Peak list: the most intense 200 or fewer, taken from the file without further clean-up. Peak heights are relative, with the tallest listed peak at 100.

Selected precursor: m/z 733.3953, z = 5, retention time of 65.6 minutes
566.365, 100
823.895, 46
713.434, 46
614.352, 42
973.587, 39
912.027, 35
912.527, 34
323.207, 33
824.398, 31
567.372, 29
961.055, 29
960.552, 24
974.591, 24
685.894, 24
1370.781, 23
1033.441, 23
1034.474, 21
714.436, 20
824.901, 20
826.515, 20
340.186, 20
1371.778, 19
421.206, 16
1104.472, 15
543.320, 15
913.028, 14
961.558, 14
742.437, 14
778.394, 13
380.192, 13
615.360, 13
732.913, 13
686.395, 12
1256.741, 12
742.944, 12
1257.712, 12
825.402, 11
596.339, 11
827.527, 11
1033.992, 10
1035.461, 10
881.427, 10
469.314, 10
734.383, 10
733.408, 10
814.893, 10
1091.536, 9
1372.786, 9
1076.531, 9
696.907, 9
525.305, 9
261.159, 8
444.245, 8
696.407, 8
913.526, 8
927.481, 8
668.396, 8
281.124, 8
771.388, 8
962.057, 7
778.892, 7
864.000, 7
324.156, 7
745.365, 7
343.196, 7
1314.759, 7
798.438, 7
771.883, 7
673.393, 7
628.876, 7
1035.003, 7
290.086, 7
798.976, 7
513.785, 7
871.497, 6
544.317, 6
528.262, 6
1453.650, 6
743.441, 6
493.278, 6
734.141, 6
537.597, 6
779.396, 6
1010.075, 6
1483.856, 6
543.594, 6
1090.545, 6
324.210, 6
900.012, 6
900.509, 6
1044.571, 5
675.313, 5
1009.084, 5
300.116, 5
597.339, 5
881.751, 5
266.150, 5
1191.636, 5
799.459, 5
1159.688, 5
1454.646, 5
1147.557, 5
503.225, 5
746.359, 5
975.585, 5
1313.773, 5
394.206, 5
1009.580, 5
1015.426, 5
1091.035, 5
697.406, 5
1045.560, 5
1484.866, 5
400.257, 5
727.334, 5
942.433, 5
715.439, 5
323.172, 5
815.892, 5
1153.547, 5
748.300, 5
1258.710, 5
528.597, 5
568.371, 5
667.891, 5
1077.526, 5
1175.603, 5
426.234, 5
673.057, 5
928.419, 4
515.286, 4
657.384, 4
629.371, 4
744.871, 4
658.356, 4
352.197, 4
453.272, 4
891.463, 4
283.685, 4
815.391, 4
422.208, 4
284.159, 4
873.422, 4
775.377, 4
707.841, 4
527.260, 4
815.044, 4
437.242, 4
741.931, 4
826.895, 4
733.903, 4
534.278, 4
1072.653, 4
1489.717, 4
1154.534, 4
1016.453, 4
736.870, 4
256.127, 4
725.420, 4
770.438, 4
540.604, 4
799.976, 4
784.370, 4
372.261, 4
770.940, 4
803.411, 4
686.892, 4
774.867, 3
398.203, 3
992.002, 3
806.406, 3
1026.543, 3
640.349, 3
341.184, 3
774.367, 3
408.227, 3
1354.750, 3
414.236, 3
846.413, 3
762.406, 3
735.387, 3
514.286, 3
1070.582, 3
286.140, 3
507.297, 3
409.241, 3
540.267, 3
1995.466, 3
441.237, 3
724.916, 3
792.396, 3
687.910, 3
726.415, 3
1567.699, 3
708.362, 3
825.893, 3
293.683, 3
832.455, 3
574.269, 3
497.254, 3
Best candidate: VDKTVAPSTC[Carbamidomethyl]SKPTC[Propionamide]PPPELLGGPSVFIFPPKPK, 0.65
Assignments:
- int. APS, 256.127
- int. FI, 261.159
- int. PSV-18, 266.150
- y5^2+, 283.685
- int. PSV, 284.159
- int. PST, 286.140
- int. PPK, 323.207
- int. PPE, 324.156
- int. PPK 13C, 324.210
- int. PEL, 340.186
- int. GPSV, 341.184
- b3, 343.196
- y3, 372.261
- int. KTVA, 400.257
- int. FIF, 408.227
- int. SKPT, 414.236
- int. PPPE, 421.206
- int. PPPE 13C, 422.208
- b4-18, 426.234
- int. PPEL, 437.242
- b9-18^2+, 441.237
- b4, 444.245
- int. PELL, 453.272
- y4, 469.314
- int. VFIF, 507.297
- b5-18, 525.305
- b5, 543.320
- int. PSVFI, 544.317
- y5, 566.365
- y5 13C, 567.372
- y5 13C2, 568.371
- b6-18, 596.339
- b6-18 13C, 597.339
- b6, 614.352
- b6 13C, 615.360
- y11^2+, 628.876
- y12^2+, 657.384
- y19^3+, 673.057
- y19^3+ 13C, 673.393
- y13^2+, 685.894
- y13^2+ 13C, 686.395
- y13^2+ 13C2, 686.892
- y6-17, 696.407
- y6-17 13C, 697.406
- y6, 713.434
- y6 13C, 714.436
- y6 13C2, 715.439
- b14^2+, 736.870
- y14^2+, 742.437
- y14^2+ 13C, 742.944
- y14^2+ 13C2, 743.441
- a8, 770.438
- b8, 798.438
- y15^2+, 798.976
- b15-18^2+, 814.893
- b15-18^2+ 13C, 815.391
- b15-18^2+ 13C2, 815.892
- b15^2+, 823.895
- b15^2+ 13C, 824.398
- b15^2+ 13C2, 824.901
- b15^2+ 13C3, 825.402
- y7, 826.515
- y17^2+, 912.027
- y17^2+ 13C, 912.527
- y17^2+ 13C2, 913.028
- y17^2+ 13C3, 913.526
- y18^2+, 960.552
- y18^2+ 13C, 961.055
- y18^2+ 13C2, 961.558
- y18^2+ 13C3, 962.057
- y8, 973.587
- y8 13C, 974.591
- y19^2+, 1009.084
- y19^2+ 13C, 1009.580
- y19^2+ 13C2, 1010.075
- b19^2+, 1033.992
- y9, 1072.653
- b20^2+, 1090.545
- y10, 1159.688
- b22^2+, 1175.603
- y11, 1256.741
- y12, 1313.773
- y13, 1370.781
- y13 13C, 1371.778
- y13 13C2, 1372.786
- y14, 1483.856
- y14 13C, 1484.866

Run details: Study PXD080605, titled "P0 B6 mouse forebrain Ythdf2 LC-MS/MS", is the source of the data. Sample source (organism): Mus musculus. Conditions of this sample: strain: C57BL/6; material: forebrain; time: postnatal day 0; genotype: Mettl14 conditional knockout (Nestin-Cre); treatment: Ythdf2 antibody pull-down; extract: co-immunoprecipitation, in-gel digest. Protein cleavage by trypsin. The measurements used Q Exactive Plus as the mass spectrometer and HCD for fragmentation.